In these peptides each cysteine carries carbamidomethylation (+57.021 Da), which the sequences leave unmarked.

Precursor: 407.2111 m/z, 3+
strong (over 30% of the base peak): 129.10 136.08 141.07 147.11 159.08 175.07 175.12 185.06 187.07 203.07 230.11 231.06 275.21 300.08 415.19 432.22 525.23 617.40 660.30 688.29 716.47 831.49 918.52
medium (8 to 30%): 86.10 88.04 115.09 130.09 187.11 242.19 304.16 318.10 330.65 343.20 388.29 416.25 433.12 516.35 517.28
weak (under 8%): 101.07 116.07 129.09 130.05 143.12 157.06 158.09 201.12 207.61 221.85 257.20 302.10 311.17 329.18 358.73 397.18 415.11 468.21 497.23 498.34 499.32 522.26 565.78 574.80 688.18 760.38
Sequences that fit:
1) ADDSDVTQLKK [99%]
Calculated mass: 1218.6092 Da | Intensity explained: 44% | Cleavages seen: 9 of 10 | Protein: Protein disulfide-isomerase (BJF96_g7516, A0AA45AJ22) | Protein positions: 20-30 | Organism: Verticillium dahliae | Order not shown by the fragments: A1-D2
Assigned peaks: 147.11 is y1 | 275.21 is y2 | 388.29 is y3 | 516.35 is y4 | 617.40 is y5 | 716.47 is y6 | 358.73 is y6²⁺ | 831.49 is y7 | 416.25 is y7²⁺ | 918.52 is y8 | 517.28 is y9²⁺ | 187.07 is b2 | 302.10 is b3 | 129.10 is y1-H2O | 130.09 is y1-NH3 | 257.20 is y2-H2O | 498.34 is y4-H2O | 499.32 is y4-NH3 | 565.78 is y10-H2O²⁺ | 159.08 is a2 | 300.08 is DDS-H2O internal | 311.17 is VTQ-H2O internal | 318.10 is DDS internal | 329.18 is VTQ internal | 343.20 is TQL internal | 433.12 is DDSD internal | 86.10 is immonium L/I | 88.04 is immonium D | 101.07 is immonium Q

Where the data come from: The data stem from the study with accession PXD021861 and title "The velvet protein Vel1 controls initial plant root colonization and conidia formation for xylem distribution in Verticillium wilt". Organism: Verticillium dahliae JR2. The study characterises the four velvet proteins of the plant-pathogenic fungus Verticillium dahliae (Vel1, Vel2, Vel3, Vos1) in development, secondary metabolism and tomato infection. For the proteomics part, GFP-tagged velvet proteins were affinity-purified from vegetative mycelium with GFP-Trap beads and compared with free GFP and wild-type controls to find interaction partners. Mycelium grown 72 h in potato dextrose medium; lysate GFP-Trap pull-down, glycine elution, chloroform-methanol precipitation, RapiGest, trypsin digestion, StageTip cleanup; nanoLC on PepMap C18 50 cm column, Q Exactive HF, HCD, label-free quantification. The digesting enzyme was trypsin. Acquisition was done on Q Exactive HF. Multiply charged fragments may be listed at their singly charged m/z, since the data were charge-deconvoluted.